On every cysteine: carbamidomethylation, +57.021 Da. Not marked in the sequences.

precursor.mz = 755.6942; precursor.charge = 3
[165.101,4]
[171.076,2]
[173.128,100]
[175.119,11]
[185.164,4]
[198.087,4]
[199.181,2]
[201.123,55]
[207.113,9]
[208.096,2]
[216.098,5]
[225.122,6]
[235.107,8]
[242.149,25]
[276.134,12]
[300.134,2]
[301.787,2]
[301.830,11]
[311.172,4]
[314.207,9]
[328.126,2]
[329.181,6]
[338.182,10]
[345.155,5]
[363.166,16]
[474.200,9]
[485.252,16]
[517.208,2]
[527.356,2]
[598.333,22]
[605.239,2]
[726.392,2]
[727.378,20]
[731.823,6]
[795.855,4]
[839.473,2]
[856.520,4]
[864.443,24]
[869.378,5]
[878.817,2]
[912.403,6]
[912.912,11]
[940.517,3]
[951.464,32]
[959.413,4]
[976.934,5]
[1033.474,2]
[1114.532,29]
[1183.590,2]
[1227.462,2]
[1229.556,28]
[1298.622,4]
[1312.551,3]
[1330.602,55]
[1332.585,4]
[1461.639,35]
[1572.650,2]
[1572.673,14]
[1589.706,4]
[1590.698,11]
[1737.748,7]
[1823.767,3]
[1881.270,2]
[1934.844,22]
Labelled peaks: 175.119 = y1+ | 338.182 = y2+ | 485.252 = y3+ | 598.333 = y4+ | 727.378 = y5+ | 864.443 = y6+ | 951.464 = y7+ | 1114.532 = y8+ | 1229.556 = y9+ | 1330.602 = y10+ | 1461.639 = y11+ | 1589.706 = y12+ | 912.403 = y14++ | 201.123 = b2+ | 314.207 = b3+ | 1572.673 = y12-NH3+ | 1934.844 = y15-NH3+ | 173.128 = a2+ | 198.087 = int(QS-H2O) | 207.113 = int(SF-CO) | 216.098 = int(QS) | 235.107 = int(SF) | 242.149 = int(IQ) | 276.134 = int(FQ) | 311.172 = int(IQS-H2O) | 329.181 = int(IQS) | 345.155 = int(QSF-H2O) | 363.166 = int(QSF) | 912.912 = y14++ 13C
Candidate sequences: {"SIIQSFQMTDYSHELFYR": "99%"}
Matched intensity: 82%
Bond coverage: 15 of 17
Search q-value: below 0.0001
Source protein: Uncharacterized protein (SMACR_00552, A0A8S8ZX60)
Protein positions: 247-264
Taxon: Sordaria macrospora
Observed mass: 2264.061 Da
Stretches of unproven order: S1-I2, S5-F6

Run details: Organism(s): Sordaria macrospora. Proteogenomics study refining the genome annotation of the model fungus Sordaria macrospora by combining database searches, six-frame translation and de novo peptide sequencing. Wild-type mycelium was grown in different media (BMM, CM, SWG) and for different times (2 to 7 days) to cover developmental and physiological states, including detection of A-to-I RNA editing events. The sample: strain: R19027 (wild type); genotype: wild type; genome: PRJNA391581; material: mycelium; time: 7 days; medium: BMM liquid medium; method: trypsin digestion, pH 8. Proteolysis was carried out with trypsin.